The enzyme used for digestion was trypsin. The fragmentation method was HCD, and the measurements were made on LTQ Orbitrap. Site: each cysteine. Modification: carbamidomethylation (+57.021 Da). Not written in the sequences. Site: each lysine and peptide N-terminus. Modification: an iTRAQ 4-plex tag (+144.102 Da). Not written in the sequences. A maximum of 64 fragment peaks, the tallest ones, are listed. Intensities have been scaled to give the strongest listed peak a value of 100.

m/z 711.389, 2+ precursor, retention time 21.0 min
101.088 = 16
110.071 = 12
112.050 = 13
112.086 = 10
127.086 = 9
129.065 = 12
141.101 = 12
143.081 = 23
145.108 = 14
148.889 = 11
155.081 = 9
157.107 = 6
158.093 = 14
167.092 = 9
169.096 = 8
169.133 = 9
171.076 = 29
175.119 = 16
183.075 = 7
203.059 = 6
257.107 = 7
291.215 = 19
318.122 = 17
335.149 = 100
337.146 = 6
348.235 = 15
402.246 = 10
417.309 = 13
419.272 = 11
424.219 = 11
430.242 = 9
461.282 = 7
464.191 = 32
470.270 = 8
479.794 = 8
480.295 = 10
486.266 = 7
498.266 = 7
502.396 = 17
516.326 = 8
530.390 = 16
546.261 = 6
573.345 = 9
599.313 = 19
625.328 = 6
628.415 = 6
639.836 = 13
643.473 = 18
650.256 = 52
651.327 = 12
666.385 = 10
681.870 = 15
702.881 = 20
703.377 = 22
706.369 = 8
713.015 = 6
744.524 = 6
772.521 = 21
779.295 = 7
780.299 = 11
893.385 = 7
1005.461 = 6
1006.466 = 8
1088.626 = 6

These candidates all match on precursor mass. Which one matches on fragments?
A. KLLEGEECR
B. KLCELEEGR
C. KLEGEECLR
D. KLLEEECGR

A = KLLEGEECR. Match counts for b and y ions: 11 for A, 4 for B, 4 for C and 8 for D.

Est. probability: 0.99
Peak assignments:
175.119,y1
335.149,y2
464.191,y3
650.256,y5
779.295,y6
1005.461,y8
417.309,b1
530.390,b2
643.473,b3
772.521,b4
479.794,b6²⁺
157.107,y1-H2O
158.093,y1-NH3
318.122,y2-NH3
502.396,a2
744.524,a4
112.086,imm(R-NH3)
145.108,whole tag